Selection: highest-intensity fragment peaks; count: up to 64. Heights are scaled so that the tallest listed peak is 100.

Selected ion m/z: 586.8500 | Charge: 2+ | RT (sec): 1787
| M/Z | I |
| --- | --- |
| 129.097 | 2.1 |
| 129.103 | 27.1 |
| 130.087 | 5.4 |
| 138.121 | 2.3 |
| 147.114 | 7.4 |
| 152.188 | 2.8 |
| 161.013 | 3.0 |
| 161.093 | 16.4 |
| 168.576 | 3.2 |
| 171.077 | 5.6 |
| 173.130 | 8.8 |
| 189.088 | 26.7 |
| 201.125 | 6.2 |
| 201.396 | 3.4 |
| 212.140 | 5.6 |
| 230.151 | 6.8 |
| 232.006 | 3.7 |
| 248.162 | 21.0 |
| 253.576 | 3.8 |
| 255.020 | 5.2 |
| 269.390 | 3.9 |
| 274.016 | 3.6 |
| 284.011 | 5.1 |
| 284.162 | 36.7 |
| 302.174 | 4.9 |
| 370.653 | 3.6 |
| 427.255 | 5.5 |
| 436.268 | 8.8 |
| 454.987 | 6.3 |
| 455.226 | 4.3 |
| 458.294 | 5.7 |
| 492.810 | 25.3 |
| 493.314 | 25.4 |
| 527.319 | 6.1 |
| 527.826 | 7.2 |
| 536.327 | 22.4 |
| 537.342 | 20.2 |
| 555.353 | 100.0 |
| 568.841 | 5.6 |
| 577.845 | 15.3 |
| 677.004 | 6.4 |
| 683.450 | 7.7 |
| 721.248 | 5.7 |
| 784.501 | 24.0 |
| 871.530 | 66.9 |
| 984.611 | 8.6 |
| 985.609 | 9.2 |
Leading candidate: TSISTKPPLTK (confidence 0.99)
Modifications: none | Mass error: +3.6 ppm | Intensity explained: 85% | Protein match: Replication factor C subunit 4 (RFC4, P35249) | Location: 8-18 | Protein's organism: Homo sapiens | Neutral mass: 1171.685 Da
Ions assigned:
| m/z | ion |
|---|---|
| 147.114 | y1 |
| 248.162 | y2 |
| 555.353 | y5 |
| 683.450 | y6 |
| 784.501 | y7 |
| 871.530 | y8 |
| 436.268 | y8++ |
| 984.611 | y9 |
| 492.810 | y9++ |
| 536.327 | y10++ |
| 189.088 | b2 |
| 302.174 | b3 |
| 129.103 | y1-H2O |
| 130.087 | y1-NH3 |
| 230.151 | y2-H2O |
| 537.342 | y5-H2O |
| 527.319 | y10-H2O++ |
| 171.077 | b2-H2O |
| 284.162 | b3-H2O |
| 161.093 | a2 |
| 577.845 | prec-H2O++ |
| 173.130 | internal SI-CO |
| 201.125 | internal SI |
| 493.314 | y9++ M+1 |
| 527.826 | y10-H2O++ M+1 |
| 985.609 | y9 M+1 |

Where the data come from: The origin of the sample is Homo sapiens. Frag. method: HCD.